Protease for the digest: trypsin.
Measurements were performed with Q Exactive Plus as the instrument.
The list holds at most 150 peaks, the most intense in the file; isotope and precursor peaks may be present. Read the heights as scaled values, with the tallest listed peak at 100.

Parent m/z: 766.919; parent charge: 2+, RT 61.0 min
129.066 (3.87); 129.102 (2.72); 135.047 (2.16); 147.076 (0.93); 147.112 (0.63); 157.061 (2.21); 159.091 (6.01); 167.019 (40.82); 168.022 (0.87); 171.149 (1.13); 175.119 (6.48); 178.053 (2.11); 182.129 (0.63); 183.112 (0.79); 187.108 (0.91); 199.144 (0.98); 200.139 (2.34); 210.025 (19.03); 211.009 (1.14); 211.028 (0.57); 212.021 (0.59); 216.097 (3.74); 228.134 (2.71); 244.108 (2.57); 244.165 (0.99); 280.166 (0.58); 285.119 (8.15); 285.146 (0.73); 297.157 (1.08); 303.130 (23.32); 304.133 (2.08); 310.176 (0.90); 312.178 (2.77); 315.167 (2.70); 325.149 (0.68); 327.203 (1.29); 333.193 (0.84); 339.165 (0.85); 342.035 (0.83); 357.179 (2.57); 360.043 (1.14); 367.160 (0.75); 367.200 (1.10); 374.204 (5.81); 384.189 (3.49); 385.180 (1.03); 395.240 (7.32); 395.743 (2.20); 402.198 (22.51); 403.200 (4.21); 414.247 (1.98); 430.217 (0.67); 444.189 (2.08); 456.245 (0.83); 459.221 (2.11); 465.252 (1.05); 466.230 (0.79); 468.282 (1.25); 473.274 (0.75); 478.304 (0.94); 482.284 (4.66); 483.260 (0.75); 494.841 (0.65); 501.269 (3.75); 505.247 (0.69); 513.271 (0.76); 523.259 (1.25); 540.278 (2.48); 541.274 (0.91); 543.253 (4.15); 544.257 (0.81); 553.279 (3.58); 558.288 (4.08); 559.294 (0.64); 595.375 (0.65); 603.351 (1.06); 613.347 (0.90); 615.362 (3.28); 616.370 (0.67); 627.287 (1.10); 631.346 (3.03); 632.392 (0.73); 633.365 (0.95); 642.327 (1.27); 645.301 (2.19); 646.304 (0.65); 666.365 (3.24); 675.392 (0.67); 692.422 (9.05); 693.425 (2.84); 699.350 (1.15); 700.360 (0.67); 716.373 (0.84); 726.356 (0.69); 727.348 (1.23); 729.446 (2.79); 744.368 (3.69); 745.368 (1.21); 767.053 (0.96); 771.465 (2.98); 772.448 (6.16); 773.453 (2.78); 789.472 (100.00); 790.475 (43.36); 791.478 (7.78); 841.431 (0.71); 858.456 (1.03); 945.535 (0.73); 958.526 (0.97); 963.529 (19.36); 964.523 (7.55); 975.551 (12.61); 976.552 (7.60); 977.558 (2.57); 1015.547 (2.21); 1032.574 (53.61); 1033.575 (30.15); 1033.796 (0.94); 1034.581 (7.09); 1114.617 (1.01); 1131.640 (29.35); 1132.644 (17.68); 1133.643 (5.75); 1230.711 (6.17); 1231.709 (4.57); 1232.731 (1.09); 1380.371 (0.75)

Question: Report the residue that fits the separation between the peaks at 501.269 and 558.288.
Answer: Between the peaks lies a gap of 57.019, matching glycine (G), for which the residue mass is 57.021.

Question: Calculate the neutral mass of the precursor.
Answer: It comes to 1531.823 Da, via (m/z − 1.00728) × 2.

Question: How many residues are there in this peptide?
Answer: The peptide is 14 residues long.

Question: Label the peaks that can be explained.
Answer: 175.119: y1; 312.178: y2; 482.284: y4; 692.422: y6; 789.472: y7; 395.240: y7++; 975.551: y8; 1032.574: y9; 1131.640: y10; 1230.711: y11; 303.130: b3; 402.198: b4; 501.269: b5; 558.288: b6; 744.368: b7; 465.252: y4-NH3; 675.392: y6-NH3; 772.448: y7-NH3; 958.526: y8-NH3; 1015.547: y9-NH3; 1114.617: y10-NH3; 157.061: b2-H2O; 285.119: b3-H2O; 384.189: b4-H2O; 483.260: b5-H2O; 540.278: b6-H2O; 726.356: b7-H2O; 727.348: b7-NH3; 147.076: a2; 374.204: a4; 473.274: a5; 716.373: a7; 171.149: int(VV-CO); 199.144: int(VV); 200.139: int(QV-CO); 216.097: int(SQ); 228.134: int(QV); 244.108: int(GW); 297.157: int(SQV-H2O); 315.167: int(SQV); 327.203: int(QVV); 478.304: int(PPIGL); 615.362: int(PPIGLH); 159.091: W immonium; 304.133: b3 iso1; 395.743: y7++ iso1; 403.200: b4 iso1; 559.294: b6 iso1; 616.370: int(PPIGLH) iso1; 693.425: y6 iso1; 745.368: b7 iso1; 773.453: y7-NH3 iso1; 790.475: y7 iso1; 791.478: y7 iso2; 976.552: y8 iso1; 977.558: y8 iso2; 1033.575: y9 iso1; 1034.581: y9 iso2; 1132.644: y10 iso1; 1133.643: y10 iso2; 1231.709: y11 iso1

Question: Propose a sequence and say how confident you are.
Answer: SSQVVGWPPIGLHR
Estimated confidence: 0.99

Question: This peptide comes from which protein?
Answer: Auxin-responsive protein IAA12 (IAA12, Q38830), residues 67 to 80; the same sequence is also encoded elsewhere (other genes: 3).

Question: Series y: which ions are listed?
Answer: y1, y2, y4, y6, y7, y8, y9, y10 and y11.

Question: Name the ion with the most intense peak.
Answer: The m/z 789.472 peak is y7, meaning the last 7 residues (PPIGLHR), charge 1+.